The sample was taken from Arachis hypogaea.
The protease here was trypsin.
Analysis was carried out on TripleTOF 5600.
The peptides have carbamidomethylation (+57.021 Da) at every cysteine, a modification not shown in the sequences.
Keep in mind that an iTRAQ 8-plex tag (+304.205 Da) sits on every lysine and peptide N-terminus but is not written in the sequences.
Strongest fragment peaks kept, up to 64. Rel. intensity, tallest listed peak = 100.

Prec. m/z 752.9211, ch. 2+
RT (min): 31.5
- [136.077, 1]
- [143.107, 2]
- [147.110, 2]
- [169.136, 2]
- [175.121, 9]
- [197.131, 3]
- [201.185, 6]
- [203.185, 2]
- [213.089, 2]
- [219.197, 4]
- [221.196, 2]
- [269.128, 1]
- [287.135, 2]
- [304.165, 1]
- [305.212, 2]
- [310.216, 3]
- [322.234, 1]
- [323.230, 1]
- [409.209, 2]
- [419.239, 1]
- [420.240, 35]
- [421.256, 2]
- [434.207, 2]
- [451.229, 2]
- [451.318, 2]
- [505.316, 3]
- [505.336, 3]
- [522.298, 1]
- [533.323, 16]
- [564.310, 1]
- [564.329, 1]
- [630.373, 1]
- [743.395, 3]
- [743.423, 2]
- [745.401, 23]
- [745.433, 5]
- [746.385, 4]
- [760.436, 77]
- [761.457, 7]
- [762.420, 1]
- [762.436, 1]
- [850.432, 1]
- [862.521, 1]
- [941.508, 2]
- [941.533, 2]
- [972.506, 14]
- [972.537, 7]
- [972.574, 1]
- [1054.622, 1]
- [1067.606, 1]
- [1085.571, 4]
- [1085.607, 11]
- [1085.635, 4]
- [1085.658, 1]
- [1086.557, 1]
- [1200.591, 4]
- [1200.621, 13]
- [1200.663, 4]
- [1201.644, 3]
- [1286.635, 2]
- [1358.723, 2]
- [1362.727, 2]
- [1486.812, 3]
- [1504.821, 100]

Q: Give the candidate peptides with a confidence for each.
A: DLPDPVLFER (99%)

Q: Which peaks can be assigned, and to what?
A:
  175.121 y1
  213.089 internal PD
  287.135 y2-NH3
  304.165 y2
  305.212 intact tag
  409.209 internal PDPV
  420.240 b1
  434.207 y3-NH3
  451.229 y3
  505.336 a2
  533.323 b2
  564.310 y4
  630.373 b3
  743.395 y6-NH3
  745.401 b4
  760.436 y6
  941.533 b6
  972.506 y8
  1054.622 b7
  1067.606 y9-H2O
  1085.607 y9

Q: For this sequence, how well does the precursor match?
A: Error in ppm: +2.4 (calculated m/z 752.9193).

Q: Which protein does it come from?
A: Glycosyltransferase (Ahy_A02g009525, A0A445EHA2), residues 227 to 236; the same sequence is also encoded elsewhere (other genes: 1).

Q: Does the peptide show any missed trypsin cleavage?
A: There are none.

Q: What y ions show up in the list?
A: y1, y2, y3, y4, y6, y8 and y9.